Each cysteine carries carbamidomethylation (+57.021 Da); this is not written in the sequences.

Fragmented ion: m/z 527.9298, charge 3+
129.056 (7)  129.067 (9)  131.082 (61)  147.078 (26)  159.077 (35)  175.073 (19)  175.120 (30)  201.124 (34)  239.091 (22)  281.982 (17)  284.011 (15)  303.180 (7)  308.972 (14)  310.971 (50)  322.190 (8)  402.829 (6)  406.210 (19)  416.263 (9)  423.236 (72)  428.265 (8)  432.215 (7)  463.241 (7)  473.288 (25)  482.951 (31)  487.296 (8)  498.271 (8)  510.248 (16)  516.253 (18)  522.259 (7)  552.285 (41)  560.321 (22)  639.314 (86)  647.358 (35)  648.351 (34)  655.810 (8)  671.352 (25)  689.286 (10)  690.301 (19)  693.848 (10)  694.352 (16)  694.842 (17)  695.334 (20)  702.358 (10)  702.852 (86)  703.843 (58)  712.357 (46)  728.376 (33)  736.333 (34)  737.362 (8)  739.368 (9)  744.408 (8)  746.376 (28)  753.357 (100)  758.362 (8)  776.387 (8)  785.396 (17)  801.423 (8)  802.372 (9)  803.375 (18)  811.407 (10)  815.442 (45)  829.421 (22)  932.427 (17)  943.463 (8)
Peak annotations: 175.120 -> y1 +R, 322.190 -> y2 +F, 423.236 -> y3 +T, 552.285 -> y4 +E, 639.314 -> y5 +S, 753.357 -> y6 +N, 655.810 -> y11^2+, 712.357 -> y12^2+ +L, 159.077 -> b2 +SA, 428.265 -> b4 +LR, 671.352 -> b6 +EN, 728.376 -> b7 +G, 829.421 -> b8 +T, 943.463 -> b9 +N, 406.210 -> y3-NH3, 736.333 -> y6-NH3, 703.843 -> y12-NH3^2+, 739.368 -> y13-NH3^2+, 811.407 -> b8-H2O, 695.334 -> b13-H2O^2+, 131.082 -> a2, 801.423 -> a8, 522.259 -> p-NH3^3+
Sequences that fit:
1. SALRENGTNSETFR [0.99]
Modified residues: none; Elemental formula: C64H104N22O25; Monoisotopic mass: 1580.7543 Da; Precursor error: +8.4 ppm; Bonds covered: 11 of 13; Species: Homo sapiens; Precursor neutral mass: 1580.768 Da

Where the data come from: The sample was prepared from Homo sapiens. Proteins were subjected to digestion with trypsin. Fragmented using HCD.